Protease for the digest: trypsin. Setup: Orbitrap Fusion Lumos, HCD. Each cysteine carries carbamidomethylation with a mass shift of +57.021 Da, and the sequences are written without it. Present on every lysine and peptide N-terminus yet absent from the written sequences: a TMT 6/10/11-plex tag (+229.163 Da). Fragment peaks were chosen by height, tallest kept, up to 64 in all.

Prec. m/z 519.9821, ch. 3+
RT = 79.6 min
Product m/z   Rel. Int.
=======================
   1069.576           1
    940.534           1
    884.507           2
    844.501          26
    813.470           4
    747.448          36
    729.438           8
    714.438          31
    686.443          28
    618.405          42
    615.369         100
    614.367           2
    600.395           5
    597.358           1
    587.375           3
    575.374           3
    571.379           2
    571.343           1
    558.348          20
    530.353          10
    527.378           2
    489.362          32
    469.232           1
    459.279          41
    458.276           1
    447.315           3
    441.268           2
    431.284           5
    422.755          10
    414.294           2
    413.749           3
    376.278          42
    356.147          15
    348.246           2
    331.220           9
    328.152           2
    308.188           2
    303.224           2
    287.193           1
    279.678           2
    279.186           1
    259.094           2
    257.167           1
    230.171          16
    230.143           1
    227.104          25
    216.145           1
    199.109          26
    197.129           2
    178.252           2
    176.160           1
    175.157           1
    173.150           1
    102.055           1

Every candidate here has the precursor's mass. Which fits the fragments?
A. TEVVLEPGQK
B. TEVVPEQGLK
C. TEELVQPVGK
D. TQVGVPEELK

Final answer: D, TQVGVPEELK.

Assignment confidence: 99%
Identified fragments: b4 = 615.369, y1 = 376.278, y3 = 618.405, b2 = 459.279, y4 = 747.448, y2 = 489.362, b5 = 714.438, a5 = 686.443, y5 = 844.501, internal-PE-CO = 199.109, internal-PE = 227.104, b3 = 558.348, tag ion = 230.171, internal-PEE = 356.147, y5(2+) = 422.755, a3 = 530.353, b1 = 331.220, y4-H2O = 729.438, y3-H2O = 600.395, a2 = 431.284, a4 = 587.375, y5-H2O(2+) = 413.749, b2-H2O = 441.268, a1 = 303.224, y9(2+) = 614.367, internal-EE = 259.094, internal-VP = 197.129, internal-PEEL = 469.232, b7 = 940.534, b4-H2O = 597.358, Imm-E = 102.055, b8 = 1069.576